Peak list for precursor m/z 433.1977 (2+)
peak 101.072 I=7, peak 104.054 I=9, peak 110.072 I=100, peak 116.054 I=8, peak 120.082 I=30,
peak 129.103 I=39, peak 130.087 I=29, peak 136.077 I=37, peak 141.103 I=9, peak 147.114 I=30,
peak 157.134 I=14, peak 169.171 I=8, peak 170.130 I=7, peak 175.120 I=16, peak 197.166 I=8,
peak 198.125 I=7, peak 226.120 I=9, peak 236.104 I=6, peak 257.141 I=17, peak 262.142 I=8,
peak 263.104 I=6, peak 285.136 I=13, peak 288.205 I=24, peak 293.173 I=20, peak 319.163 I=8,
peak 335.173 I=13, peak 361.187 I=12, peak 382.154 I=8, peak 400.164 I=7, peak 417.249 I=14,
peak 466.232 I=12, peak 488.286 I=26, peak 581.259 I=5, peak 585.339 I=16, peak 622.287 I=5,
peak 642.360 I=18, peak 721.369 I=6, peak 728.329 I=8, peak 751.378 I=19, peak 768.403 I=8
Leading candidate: HFDFGDK
Match confidence: 99%
Mods: none; Protein match: Glycerol-3-phosphate dehydrogenase (GUT2, A0A1D8PMP1); Protein positions: 463-469; Taxon: Candida albicans; Order taken from the database: none
Peak annotations:
peak 101.072 I=7 <unassigned>, peak 104.054 I=9 <unassigned>, peak 110.072 I=100 <imm. H>, peak 116.054 I=8 <unassigned>, peak 120.082 I=30 <imm. F>,
peak 129.103 I=39 <y1-18>, peak 130.087 I=29 <y1-17>, peak 136.077 I=37 <unassigned>, peak 141.103 I=9 <unassigned>, peak 147.114 I=30 <y1>,
peak 157.134 I=14 <unassigned>, peak 169.171 I=8 <unassigned>, peak 170.130 I=7 <unassigned>, peak 175.120 I=16 <unassigned>, peak 197.166 I=8 <unassigned>,
peak 198.125 I=7 <unassigned>, peak 226.120 I=9 <unassigned>, peak 236.104 I=6 <unassigned>, peak 257.141 I=17 <a2>, peak 262.142 I=8 <y2>,
peak 263.104 I=6 <internal FD>, peak 285.136 I=13 <b2>, peak 288.205 I=24 <unassigned>, peak 293.173 I=20 <unassigned>, peak 319.163 I=8 <y3>,
peak 335.173 I=13 <unassigned>, peak 361.187 I=12 <unassigned>, peak 382.154 I=8 <b3-18>, peak 400.164 I=7 <b3>, peak 417.249 I=14 <unassigned>,
peak 466.232 I=12 <y4>, peak 488.286 I=26 <unassigned>, peak 581.259 I=5 <y5>, peak 585.339 I=16 <unassigned>, peak 622.287 I=5 <unassigned>,
peak 642.360 I=18 <unassigned>, peak 721.369 I=6 <unassigned>, peak 728.329 I=8 <y6>, peak 751.378 I=19 <unassigned>, peak 768.403 I=8 <unassigned>

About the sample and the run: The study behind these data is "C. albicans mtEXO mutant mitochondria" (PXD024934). The specimen is from Candida albicans. The sample: material: isolated mitochondria; extract: FASP trypsin digest. Digestion protease: trypsin. Mass spectrometer: LTQ Orbitrap Elite. Fragmentation method: HCD.